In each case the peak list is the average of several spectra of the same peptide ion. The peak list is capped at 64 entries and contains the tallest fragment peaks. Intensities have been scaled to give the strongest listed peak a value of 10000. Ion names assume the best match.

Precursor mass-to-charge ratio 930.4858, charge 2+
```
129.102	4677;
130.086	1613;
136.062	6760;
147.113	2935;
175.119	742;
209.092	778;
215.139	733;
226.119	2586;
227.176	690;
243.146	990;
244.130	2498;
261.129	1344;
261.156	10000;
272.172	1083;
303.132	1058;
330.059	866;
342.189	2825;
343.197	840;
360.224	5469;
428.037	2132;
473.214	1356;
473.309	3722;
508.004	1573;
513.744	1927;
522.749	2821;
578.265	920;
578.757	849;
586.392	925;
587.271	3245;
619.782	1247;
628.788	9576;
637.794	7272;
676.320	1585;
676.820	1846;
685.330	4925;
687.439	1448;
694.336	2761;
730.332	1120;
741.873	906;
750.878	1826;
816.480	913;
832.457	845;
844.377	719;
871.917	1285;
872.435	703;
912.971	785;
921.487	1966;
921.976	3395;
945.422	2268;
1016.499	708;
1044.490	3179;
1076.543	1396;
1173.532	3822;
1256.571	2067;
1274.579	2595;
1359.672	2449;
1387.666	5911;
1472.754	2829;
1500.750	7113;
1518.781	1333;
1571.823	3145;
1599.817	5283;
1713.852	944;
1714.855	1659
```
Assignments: 129.102 [y1-H2O], 130.086 [y1-NH3], 147.113 [y1], 215.139 [internal TL], 227.176 [internal LL], 243.146 [y2-H2O], 244.130 [y2-NH3], 261.156 [y2], 343.197 [y3-NH3], 360.224 [y3], 473.214 [b8++], 473.309 [y4], 513.744 [b9-H2O++], 522.749 [b9++], 578.265 [b10-H2O++], 578.757 [b10-NH3++], 586.392 [y5], 587.271 [b10++], 628.788 [b11-H2O++], 637.794 [b11++], 685.330 [b12-H2O++], 687.439 [y6], 694.336 [b12++], 730.332 [b6], 741.873 [b13-H2O++], 750.878 [b13++], 816.480 [y7], 844.377 [b7], 921.487 [prec-H2O++], 921.976 [prec-NH3++], 945.422 [b8], 1016.499 [a9], 1044.490 [b9], 1173.532 [b10], 1256.571 [b11-H2O], 1274.579 [b11], 1359.672 [a12], 1387.666 [b12], 1472.754 [a13], 1500.750 [b13], 1571.823 [a14], 1599.817 [b14], 1713.852 [b15], 1714.855 [b15 isotope]
Candidates:
  QRPSTC[Carbamidomethyl]NTVETLLVNK (prob. 0.98)
Modified residues: carbamidomethylation on C6
Molecular formula: C77H134N24O27S
Calculated monoisotopic mass: 1858.9571 Da
Protein: Gamma-glutamyl phosphate reductase (proA, P07004)
Protein positions: 248-263
Protein's organism: Escherichia coli
Order taken from the database: Q1-C6

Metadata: Species: Escherichia coli. Fragmentation used: HCD.